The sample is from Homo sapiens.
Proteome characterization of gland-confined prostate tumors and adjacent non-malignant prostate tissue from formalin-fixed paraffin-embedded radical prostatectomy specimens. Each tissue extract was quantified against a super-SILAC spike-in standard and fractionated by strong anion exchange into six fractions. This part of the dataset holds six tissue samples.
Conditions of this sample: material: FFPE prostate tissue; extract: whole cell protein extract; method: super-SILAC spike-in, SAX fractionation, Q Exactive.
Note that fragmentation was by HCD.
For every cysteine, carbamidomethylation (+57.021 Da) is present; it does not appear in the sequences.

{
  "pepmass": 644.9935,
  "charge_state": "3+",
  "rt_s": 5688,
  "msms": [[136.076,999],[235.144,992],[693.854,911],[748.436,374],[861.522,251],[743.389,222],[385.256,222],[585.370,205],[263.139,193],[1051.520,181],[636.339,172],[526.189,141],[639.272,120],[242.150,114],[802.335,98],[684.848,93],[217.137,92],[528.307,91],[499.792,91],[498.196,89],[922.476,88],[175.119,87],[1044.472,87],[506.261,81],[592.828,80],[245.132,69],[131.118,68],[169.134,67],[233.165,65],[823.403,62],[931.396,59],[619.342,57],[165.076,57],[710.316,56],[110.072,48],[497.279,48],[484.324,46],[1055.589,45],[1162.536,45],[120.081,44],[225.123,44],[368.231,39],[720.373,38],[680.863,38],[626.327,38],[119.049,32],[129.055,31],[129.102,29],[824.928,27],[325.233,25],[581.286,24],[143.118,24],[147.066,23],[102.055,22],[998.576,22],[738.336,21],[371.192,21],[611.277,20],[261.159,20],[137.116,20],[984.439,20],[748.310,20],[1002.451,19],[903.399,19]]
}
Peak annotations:
- imm(E), 102.055
- imm(H), 110.072
- imm(Y), 136.076
- y1, 175.119
- int YV-CO, 235.144
- int YV, 263.139
- y3-NH3, 368.231
- y3, 385.256
- y4, 484.324
- y8++, 499.792
- int KYVD, 506.261
- y9++, 528.307
- y5, 585.370
- y10++, 592.828
- y11++, 636.339
- y12-H2O++, 684.848
- y12++, 693.854
- y13++, 743.389
- y6, 748.436
- b15++, 823.403
- y14++, 824.928
- y7, 861.522
- y8, 998.576
- y9, 1055.589
Best hit: (ac)-GGKYVDSEGHLYTVPIR
Confidence: probable, 90%
Modified residues: acetylation on the N-terminus | Formula: C87H133N23O27 | Protein: Caveolin-1 (CAV1, Q03135) | Protein positions: 3-19